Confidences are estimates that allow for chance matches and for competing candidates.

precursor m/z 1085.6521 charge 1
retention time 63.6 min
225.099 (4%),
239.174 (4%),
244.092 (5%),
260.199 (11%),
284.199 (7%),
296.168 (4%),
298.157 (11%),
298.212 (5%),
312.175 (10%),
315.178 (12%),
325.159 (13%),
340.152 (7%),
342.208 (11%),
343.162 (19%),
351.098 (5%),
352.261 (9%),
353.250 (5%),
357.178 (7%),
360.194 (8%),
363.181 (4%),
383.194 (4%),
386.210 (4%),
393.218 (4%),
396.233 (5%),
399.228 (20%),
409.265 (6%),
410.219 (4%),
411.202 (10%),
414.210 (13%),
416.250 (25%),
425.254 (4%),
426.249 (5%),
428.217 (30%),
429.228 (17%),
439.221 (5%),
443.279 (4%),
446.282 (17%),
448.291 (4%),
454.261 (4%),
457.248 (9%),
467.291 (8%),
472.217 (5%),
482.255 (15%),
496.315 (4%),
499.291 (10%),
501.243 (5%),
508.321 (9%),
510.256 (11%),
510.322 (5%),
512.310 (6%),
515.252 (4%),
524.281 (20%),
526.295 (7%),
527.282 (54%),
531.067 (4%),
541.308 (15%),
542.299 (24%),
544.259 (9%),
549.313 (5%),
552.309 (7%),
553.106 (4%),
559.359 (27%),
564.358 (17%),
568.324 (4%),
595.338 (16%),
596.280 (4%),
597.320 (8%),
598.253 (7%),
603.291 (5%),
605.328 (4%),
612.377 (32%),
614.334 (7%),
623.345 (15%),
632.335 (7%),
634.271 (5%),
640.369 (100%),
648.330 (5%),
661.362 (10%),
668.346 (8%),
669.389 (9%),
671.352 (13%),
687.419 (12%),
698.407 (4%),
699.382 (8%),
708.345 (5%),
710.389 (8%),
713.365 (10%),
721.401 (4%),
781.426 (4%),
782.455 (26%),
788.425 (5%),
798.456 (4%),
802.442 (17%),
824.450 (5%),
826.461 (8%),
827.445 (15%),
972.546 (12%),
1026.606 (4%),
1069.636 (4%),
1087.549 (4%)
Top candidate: ALVDQLWKL
Probability: 99%
Other contenders: none
Modifications: none
Elemental formula: C52H84N12O13
Mass error: +15.4 ppm
Matched intensity: 35%
Bond coverage: 5 of 8
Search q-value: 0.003
Stretches of unproven order: A1-V3, K8-L9
Explained peaks: 260.199 = y2; 284.199 = b3; 343.162 = internal-VDQ; 357.178 = internal-DQL; 399.228 = b4; 446.282 = y3; 499.291 = a5; 510.256 = b5-17; 527.282 = b5; 559.359 = y4; 612.377 = a6; 623.345 = b6-17; 640.369 = b6; 687.419 = y5; 798.456 = a7; 802.442 = y6; 826.461 = b7

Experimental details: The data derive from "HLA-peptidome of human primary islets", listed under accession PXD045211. The sample was obtained from Homo sapiens. Experimental condition: material: pancreatic islets; clinical group: non-diabetic donor; treatment: none (untreated); extract: HLA class I-bound peptides (W6/32 immunoprecipitation). The peptides were measured without protease digestion. Instrument for these spectra: timsTOF SCP.